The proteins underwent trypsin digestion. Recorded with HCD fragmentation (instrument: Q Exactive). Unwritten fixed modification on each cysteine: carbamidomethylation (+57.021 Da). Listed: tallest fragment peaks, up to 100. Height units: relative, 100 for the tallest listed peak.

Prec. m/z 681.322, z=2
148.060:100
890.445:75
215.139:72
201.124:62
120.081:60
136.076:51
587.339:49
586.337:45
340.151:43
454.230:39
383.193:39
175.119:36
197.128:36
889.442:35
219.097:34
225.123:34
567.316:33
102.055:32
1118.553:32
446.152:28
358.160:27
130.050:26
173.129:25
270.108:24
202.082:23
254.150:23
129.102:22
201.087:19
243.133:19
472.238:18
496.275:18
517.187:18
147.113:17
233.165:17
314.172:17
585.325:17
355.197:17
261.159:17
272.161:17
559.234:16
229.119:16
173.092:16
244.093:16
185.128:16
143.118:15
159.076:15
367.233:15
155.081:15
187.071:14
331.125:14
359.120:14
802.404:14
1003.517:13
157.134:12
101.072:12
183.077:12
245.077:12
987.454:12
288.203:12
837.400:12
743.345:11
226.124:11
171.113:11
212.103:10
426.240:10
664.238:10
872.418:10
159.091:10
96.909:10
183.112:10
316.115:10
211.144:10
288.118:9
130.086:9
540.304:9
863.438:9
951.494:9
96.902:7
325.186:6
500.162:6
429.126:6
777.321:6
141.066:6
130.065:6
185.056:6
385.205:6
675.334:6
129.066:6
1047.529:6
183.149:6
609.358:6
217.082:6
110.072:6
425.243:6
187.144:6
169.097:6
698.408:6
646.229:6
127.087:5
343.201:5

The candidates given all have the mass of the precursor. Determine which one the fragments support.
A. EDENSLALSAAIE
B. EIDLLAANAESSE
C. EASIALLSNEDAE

It's C: EASIALLSNEDAE. Compare the matched b and y ions: 2 for A, 3 for B and 9 for C.

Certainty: fairly confident, 90%
Fragment annotation:
148.06: y1
454.23: b5-H2O
383.19: b4-H2O
219.10: y2
567.32: b6-H2O
102.06: a1
446.15: int. SNED
130.05: y1-H2O
270.11: b3-H2O
254.15: int. ASI-H2O
201.09: b2
472.24: b5
585.33: b6
272.16: int. ASI
173.09: a2
331.13: int. SNE
359.12: int. NED
183.08: b2-H2O
664.24: y6
316.12: y3-H2O
288.12: b3
777.32: y7
698.41: b7
646.23: y6-H2O